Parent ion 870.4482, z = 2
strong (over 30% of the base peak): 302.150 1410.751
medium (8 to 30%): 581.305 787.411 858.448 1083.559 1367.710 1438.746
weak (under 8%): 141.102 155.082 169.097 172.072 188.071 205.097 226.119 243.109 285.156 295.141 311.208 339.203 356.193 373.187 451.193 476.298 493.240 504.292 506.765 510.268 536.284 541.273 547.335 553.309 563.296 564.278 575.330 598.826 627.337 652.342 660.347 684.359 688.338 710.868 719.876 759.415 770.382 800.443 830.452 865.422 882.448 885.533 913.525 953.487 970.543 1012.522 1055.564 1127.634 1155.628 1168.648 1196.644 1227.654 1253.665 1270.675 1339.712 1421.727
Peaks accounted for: {"205.097": "y1 +W", "302.150": "y2 +P", "373.187": "y3 +A", "882.448": "y9", "953.487": "y10 +A", "169.097": "b2 +AP", "541.273": "b5 +DTR", "688.338": "b6 +F", "787.411": "b7 +V", "858.448": "b8 +A", "1012.522": "b10 +PG", "506.765": "b10(2+)", "1083.559": "b11 +A", "1196.644": "b12 +L", "598.826": "b12(2+)", "1253.665": "b13 +G", "627.337": "b13(2+)", "1367.710": "b14 +N", "684.359": "b14(2+)", "1438.746": "b15 +A", "719.876": "b15(2+)", "865.422": "y9-NH3", "770.382": "b7-NH3", "1421.727": "b15-NH3", "710.868": "b15-H2O(2+)", "141.102": "a2", "660.347": "a6", "759.415": "a7", "830.452": "a8", "1055.564": "a11", "1168.648": "a12", "1339.712": "a14", "1410.751": "a15", "155.082": "internal PG", "172.072": "internal GN", "226.119": "internal APG", "243.109": "internal GNA", "285.156": "internal LGN", "339.203": "internal PGAL", "356.193": "internal ALGN", "504.292": "internal TRFV", "510.268": "internal PGALGN"}
Suggested sequence: APDTRFVAPGALGNAPW
ID confidence: confident
Other contenders: none
Mods: none
Elemental formula: C80H118N22O22
Theoretical neutral mass: 1738.8791 Da
Precursor error: +1.6 ppm
Bonds covered: 12 of 16
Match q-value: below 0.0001
Protein match: E3 ubiquitin-protein ligase RNF149 (Rnf149, Q3U2C5)
Position in protein: 89-105
Observed mass: 1738.882 Da
Residues whose order the peaks leave open: A1-P2, D3-R5, P9-G10

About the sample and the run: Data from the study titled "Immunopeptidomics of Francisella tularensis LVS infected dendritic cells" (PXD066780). The peptides went into the measurement without being digested by a protease. Acquisition was done on Q Exactive.